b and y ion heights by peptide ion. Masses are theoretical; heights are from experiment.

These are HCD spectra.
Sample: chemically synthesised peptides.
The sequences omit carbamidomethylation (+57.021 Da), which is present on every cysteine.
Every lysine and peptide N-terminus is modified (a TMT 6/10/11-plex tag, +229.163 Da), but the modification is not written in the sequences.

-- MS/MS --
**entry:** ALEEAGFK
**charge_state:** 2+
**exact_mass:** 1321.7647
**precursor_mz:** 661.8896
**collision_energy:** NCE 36
|m/z (Th)|relative abundance|Ion|
|-----|-----|-----|
|301.207|100|b1|
|376.276|57|y1|
|414.291|57|b2|
|523.344|24|y2|
|543.334|67|b3|
|580.366|66|y3|
|651.403|74|y4|
|672.377|81|b4|
|743.414|43|b5|
|780.445|49|y5|
|800.435|33|b6|
|909.488|42|y6|
|947.504|23|b7|
|1022.572|48|y7|

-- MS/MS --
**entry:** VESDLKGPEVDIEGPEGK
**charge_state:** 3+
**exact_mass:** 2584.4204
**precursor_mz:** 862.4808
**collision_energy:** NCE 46
|m/z (Th)|relative abundance|Ion|
|-----|-----|-----|
|329.239|36|b1|
|330.200|2|y4++|
|376.276|22|y1|
|433.297|55|y2|
|458.281|32|b2|
|545.313|11|b3|
|562.340|14|y3|
|565.845|13|b6++|
|594.355|11|b7++|
|642.882|2|b8++|
|659.393|21|y4|
|660.340|100|b4|
|707.403|12|b9++|
|716.414|45|y5|
|756.937|3|b10++|
|773.424|17|b5|
|814.451|22|b11++|
|845.457|15|y6|
|958.541|10|y7|
|1073.568|3|y8|
|1130.682|4|b6|
|1455.753|2|y12|

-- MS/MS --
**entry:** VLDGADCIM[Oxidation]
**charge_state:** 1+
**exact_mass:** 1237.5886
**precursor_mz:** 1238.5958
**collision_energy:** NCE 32
|m/z (Th)|relative abundance|Ion|
|-----|-----|-----|
|166.053|2|y1|
|279.137|2|y2|
|329.239|35|b1|
|442.323|25|b2|
|557.350|100|b3|
|614.371|19|b4|
|685.408|24|b5|
|800.435|87|b6|
|910.365|2|y8|
|960.466|59|b7|
|1073.550|32|b8|

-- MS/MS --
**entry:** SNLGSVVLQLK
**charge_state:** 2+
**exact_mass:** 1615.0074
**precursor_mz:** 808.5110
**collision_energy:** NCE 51
|m/z (Th)|relative abundance|Ion|
|-----|-----|-----|
|317.202|69|b1|
|376.276|36|y1|
|431.245|90|b2|
|489.360|18|y2|
|544.329|40|b3|
|601.351|72|b4|
|617.418|6|y3|
|688.383|100|b5|
|730.502|4|y4|
|787.451|31|b6|
|829.571|1|y5|
|886.520|10|b7|
|999.604|2|b8|

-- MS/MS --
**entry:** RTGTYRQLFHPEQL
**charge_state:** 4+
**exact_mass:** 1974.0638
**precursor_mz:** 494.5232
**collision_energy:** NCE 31
|m/z (Th)|relative abundance|Ion|
|-----|-----|-----|
|132.102|5|y1|
|260.160|7|y2|
|451.593|10|b9+++|
|482.780|1|b6++|
|486.256|8|y4|
|497.279|100|b10+++|
|529.630|4|b11+++|
|572.644|51|b12+++|
|603.351|2|b8++|
|615.330|12|b13+++|
|676.885|17|b9++|
|745.415|22|b10++|

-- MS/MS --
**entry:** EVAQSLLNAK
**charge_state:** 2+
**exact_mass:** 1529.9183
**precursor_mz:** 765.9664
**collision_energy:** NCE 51
|m/z (Th)|relative abundance|Ion|
|-----|-----|-----|
|359.213|100|b1|
|376.276|11|y1|
|447.313|6|y2|
|458.281|42|b2|
|529.318|28|b3|
|561.356|5|y3|
|657.377|21|b4|
|674.440|2|y4|
|744.409|11|b5|
|857.493|2|b6|
|970.577|1|b7|

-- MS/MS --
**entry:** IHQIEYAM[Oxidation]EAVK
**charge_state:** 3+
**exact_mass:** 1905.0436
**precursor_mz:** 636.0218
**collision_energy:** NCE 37
|m/z (Th)|relative abundance|Ion|
|-----|-----|-----|
|240.660|3|b2++|
|304.690|92|b3++|
|343.254|20|b1|
|361.232|31|b4++|
|376.276|84|y1|
|425.753|100|b5++|
|475.344|63|y2|
|480.313|48|b2|
|507.285|38|b6++|
|542.803|20|b7++|
|546.381|59|y3|
|608.372|49|b3|
|616.321|4|b8++|
|675.424|40|y4|
|680.842|3|b9++|
|721.456|19|b4|
|822.459|10|y5|
|850.498|38|b5|
|893.496|4|y6|
|1013.562|16|b6|
|1056.560|3|y7|
|1084.599|10|b7|

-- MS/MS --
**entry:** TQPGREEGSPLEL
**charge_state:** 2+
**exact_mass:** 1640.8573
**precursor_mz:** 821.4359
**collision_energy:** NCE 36
|m/z (Th)|relative abundance|Ion|
|-----|-----|-----|
|132.102|8|y1|
|261.145|11|y2|
|331.218|65|b1|
|374.229|4|y3|
|449.751|13|b6++|
|459.276|89|b2|
|471.281|31|y4|
|514.272|47|b7++|
|542.783|14|b8++|
|558.313|2|y5|
|586.299|44|b9++|
|613.351|6|b4|
|634.825|26|b10++|
|691.367|57|b11++|
|755.889|100|b12++|
|769.452|3|b5|
|873.420|1|y8|
|898.494|2|b6|
|1027.537|4|b7|
|1084.558|4|b8|
|1086.543|3|y10|
|1171.590|14|b9|
|1183.595|36|y11|
|1311.654|8|y12|
|1381.727|4|b11|

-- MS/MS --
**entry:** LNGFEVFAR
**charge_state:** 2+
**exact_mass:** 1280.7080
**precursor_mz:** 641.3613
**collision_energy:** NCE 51
|m/z (Th)|relative abundance|Ion|
|-----|-----|-----|
|175.119|100|y1|
|246.156|16|y2|
|343.254|40|b1|
|393.224|12|y3|
|457.297|24|b2|
|492.293|23|y4|
|514.319|53|b3|
|621.336|3|y5|
|661.387|37|b4|
|768.404|1|y6|
|790.430|39|b5|
|825.425|18|y7|
|889.498|2|b6|
|939.468|1|y8|

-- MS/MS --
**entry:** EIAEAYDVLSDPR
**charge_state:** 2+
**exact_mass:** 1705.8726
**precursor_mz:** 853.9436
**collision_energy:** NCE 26
|m/z (Th)|relative abundance|Ion|
|-----|-----|-----|
|175.119|1|y1|
|272.172|100|y2|
|359.213|2|b1|
|472.297|2|b2|
|543.334|2|b3|
|672.377|3|b4|
|686.383|5|y6|
|743.414|2|b5|
|906.477|2|b6|
|1021.504|8|b7|
|1120.572|3|b8|
|1233.656|2|b9|
|1235.590|2|y11|
|1348.674|1|y12|
|1435.715|60|b11|

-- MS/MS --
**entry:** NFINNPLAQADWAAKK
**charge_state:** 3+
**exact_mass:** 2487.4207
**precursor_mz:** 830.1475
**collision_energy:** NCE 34
|m/z (Th)|relative abundance|Ion|
|-----|-----|-----|
|344.213|22|b1|
|367.270|6|y2++|
|376.276|30|y1|
|402.789|11|y3++|
|438.308|12|y4++|
|491.282|27|b2|
|531.347|100|y5++|
|588.861|11|y6++|
|604.366|23|b3|
|624.379|9|y7++|
|688.409|14|y8++|
|718.409|20|b4|
|723.927|12|y9++|
|733.534|8|y2|
|780.469|3|y10++|
|828.995|27|y11++|
|832.451|55|b5|
|875.608|14|y4|
|886.017|5|y12++|
|929.504|2|b6|
|943.038|7|y13++|
|999.580|5|y14++|
|1042.588|7|b7|
|1057.083|4|b15++|
|1061.687|8|y5|
|1073.115|3|y15++|
|1113.625|7|b8|
|1176.714|6|y6|
|1241.684|3|b9|
|1247.751|7|y7|
|1312.721|1|b10|
|1375.810|4|y8|
|1427.748|6|b11|
|1446.847|4|y9|

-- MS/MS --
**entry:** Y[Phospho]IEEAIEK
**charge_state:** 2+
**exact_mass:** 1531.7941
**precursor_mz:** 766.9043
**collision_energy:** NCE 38
|m/z (Th)|relative abundance|Ion|
|-----|-----|-----|
|376.276|98|y1|
|473.200|100|b1|
|505.318|69|y2|
|586.284|30|b2|
|618.402|37|y3|
|689.440|40|y4|
|715.327|45|b3|
|818.482|25|y5|
|844.369|55|b4|
|915.406|54|b5|
|947.525|23|y6|
|1028.490|26|b6|
|1060.609|19|y7|
|1157.533|23|b7|